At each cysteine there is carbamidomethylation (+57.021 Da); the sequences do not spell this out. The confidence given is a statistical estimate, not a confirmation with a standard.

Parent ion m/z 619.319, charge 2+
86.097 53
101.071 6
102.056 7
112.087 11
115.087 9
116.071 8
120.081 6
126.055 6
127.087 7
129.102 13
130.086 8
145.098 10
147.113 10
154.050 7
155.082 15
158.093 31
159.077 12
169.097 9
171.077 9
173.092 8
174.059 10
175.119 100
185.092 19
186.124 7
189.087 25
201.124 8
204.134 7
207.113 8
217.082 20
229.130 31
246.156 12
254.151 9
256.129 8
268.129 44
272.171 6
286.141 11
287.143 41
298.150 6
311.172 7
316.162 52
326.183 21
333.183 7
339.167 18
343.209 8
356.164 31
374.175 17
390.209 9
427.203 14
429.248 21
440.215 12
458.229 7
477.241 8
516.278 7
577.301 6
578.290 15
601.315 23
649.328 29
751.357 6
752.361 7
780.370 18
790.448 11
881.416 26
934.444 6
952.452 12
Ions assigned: 147.11 is y1 +K | 790.45 is y8 | 217.08 is b2 +SE | 129.10 is y1-H2O | 130.09 is y1-NH3 | 189.09 is a2 | 102.06 is Imm-E | 120.08 is Imm-F
Top candidate: SEGSSPAFAASVK
Conf.: 0.65
Close rivals: none close

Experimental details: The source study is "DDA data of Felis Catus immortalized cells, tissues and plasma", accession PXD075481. Source species: Felis catus. Experimental condition: material: brain tissue; health: healthy. Digest: trypsin. Instrument and fragmentation method: Q Exactive HF, HCD.